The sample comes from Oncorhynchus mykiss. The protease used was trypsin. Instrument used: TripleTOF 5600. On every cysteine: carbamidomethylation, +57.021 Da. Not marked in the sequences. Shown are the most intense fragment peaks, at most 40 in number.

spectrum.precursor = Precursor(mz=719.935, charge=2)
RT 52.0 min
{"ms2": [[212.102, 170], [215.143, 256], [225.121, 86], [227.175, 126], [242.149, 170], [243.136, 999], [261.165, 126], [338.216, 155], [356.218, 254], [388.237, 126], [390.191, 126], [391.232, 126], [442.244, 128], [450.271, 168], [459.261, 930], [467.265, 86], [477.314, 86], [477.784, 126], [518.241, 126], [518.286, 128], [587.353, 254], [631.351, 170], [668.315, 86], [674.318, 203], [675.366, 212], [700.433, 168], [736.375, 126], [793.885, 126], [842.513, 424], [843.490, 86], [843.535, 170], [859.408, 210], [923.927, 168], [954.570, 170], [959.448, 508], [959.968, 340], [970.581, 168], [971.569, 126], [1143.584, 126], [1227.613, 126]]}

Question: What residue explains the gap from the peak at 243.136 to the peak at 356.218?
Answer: Gap 113.082: leucine or isoleucine (L/I), residue mass 113.084.

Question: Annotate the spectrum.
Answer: {"y4": 459.261, "y5": 587.353, "y6": 700.433, "y8": 842.513, "y9": 970.581, "b2": 243.136, "b3": 356.218, "b2-H2O": 225.121, "a2": 215.143, "internal PN": 212.102, "internal LL": 227.175, "internal LQ": 242.149}

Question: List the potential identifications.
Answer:
- IELLQAALKPNTK: 99%